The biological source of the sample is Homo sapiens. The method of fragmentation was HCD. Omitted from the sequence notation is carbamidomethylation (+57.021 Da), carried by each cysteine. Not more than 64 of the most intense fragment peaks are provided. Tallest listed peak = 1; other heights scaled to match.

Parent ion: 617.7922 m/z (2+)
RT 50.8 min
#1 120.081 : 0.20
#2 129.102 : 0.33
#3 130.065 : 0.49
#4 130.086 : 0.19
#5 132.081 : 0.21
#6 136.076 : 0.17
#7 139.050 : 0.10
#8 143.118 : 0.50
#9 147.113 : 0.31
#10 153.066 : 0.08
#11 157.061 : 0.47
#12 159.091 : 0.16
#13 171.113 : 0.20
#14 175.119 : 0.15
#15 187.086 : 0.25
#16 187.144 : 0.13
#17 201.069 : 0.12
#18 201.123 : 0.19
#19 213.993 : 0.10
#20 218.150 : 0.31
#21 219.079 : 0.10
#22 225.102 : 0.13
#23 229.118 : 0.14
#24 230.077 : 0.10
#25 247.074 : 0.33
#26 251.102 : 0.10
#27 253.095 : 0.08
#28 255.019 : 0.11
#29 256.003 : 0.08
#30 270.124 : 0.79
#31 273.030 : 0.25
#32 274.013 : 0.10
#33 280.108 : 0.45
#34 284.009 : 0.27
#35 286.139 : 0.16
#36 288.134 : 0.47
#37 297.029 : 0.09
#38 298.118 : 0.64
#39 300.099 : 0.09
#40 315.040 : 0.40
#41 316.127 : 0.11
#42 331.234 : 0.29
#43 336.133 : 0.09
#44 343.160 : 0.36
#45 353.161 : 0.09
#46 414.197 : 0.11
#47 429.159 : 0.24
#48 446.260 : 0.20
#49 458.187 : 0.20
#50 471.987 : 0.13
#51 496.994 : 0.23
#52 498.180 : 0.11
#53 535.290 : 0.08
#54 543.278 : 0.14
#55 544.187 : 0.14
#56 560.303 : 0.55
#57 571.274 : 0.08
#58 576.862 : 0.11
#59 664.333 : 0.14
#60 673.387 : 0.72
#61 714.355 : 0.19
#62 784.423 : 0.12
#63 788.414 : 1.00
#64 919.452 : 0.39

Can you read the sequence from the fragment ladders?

For precursor m/z 617.7922 and charge 2+: neutral mass 1233.570 Da.

Stepping through the y ions from the C-terminus, beginning from water plus a proton (19.018):
y1 147.113: +128.095 = K
y2 218.150: +71.037 = A
y3 331.234: +113.084 = L/I
y4 446.260: +115.026 = D
y5 560.303: +114.043 = N
y6 673.387: +113.084 = L/I
y7 788.414: +115.027 = D
y8 919.452: +131.038 = M
Delta (MH+ - last y): 315.13 = tentatively E + W, order unknown

Partial sequence: <gap 315.13>MDLNDLAK. Any L could be I.

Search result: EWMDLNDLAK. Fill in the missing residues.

315.13: EW, 315.122 by calculation
Its calculated mass is 1233.570 Da, and the precursor gives 1233.570.

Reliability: firm, 99%
Identified fragments: 129.10: y1-H2O | 130.09: y1-NH3 | 147.11: y1 | 159.09: imm(W) | 201.12: y2-NH3 | 218.15: y2 | 288.13: a2 | 298.12: b2-H2O | 316.13: b2 | 331.23: y3 | 343.16: internal DLN | 414.20: internal NDLA | 429.16: b3-H2O | 446.26: y4 | 458.19: internal DLND | 543.28: y5-NH3 | 544.19: b4-H2O | 560.30: y5 | 673.39: y6 | 788.41: y7 | 919.45: y8